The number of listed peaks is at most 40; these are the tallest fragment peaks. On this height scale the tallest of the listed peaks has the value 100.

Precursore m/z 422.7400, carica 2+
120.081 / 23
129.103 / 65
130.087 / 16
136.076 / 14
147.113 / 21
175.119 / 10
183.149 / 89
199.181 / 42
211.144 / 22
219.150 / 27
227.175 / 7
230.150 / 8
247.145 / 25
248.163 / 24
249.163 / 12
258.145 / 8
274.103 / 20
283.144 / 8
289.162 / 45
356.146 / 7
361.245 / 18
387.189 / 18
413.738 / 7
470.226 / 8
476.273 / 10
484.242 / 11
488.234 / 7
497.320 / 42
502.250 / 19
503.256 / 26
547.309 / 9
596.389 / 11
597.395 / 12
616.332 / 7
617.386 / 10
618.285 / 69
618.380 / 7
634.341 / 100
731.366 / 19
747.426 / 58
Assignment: PLSADLTK 0.90
Modified residues: none
Elemental formula: C37H65N9O13
Monoisotopic mass: 843.4702 Da
Error: -5.6 ppm
Share of listed intensity explained: 52%
Bonds covered: 7 of 7
Source protein: Uncharacterized protein KIAA1671 (KIAA1671, Q9BY89)
Residues: 506-513
Residues whose order the peaks leave open: none
Assignments: 129.103 (y1-H2O), 130.087 (y1-NH3), 147.113 (y1), 183.149 (a2), 211.144 (b2), 230.150 (y2-H2O), 248.163 (y2), 274.103 (int(SAD)), 361.245 (y3), 387.189 (int(LSAD)), 413.738 (p-H2O++), 476.273 (y4), 484.242 (b5), 547.309 (y5), 616.332 (y6-H2O), 634.341 (y6), 747.426 (y7)

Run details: The sample was prepared from Homo sapiens. Proteolytic enzyme: trypsin. Fragmentation technique: HCD.